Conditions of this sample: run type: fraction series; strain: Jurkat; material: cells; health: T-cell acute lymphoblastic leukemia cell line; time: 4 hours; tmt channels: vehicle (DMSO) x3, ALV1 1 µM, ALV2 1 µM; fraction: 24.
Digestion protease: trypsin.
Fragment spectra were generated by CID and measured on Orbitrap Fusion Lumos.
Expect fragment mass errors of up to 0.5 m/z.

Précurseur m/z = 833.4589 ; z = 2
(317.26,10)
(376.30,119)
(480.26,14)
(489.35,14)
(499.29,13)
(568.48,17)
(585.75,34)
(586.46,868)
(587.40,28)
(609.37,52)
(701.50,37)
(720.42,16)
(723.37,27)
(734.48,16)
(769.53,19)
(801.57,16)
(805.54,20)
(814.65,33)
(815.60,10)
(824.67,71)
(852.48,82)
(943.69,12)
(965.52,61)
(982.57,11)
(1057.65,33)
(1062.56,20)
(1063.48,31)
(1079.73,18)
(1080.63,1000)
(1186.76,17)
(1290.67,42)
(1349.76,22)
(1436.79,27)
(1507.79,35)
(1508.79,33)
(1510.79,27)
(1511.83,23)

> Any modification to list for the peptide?
Yep: a TMT 6/10/11-plex tag on the N-terminus and a TMT 6/10/11-plex tag on K10.

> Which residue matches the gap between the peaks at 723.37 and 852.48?
That is a gap of 129.11, so it matches glutamate (E) (residue mass 129.04).

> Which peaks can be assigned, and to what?
y1 +K(tmt) at 376.30 | y2 +L at 489.35 | y3 +P at 586.46 | y4 +D at 701.50 | y5 +L at 814.65 | y7 +NE at 1057.65 | y9 +YE at 1349.76 | b1 +(tmt)-S at 317.26 | b3 +YE at 609.37 | b4 +N at 723.37 | b5 +E at 852.48 | b6 +L at 965.52 | b7 +D at 1080.63 | b9 +PL at 1290.67 | y3-18 at 568.48 | b7-18 at 1062.56 | b7-17 at 1063.48 | prec-18^2 at 824.67 | y3+i at 587.40 | y5+i at 815.60

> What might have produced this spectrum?
(tmt)-SYENELDPLK(tmt) 99%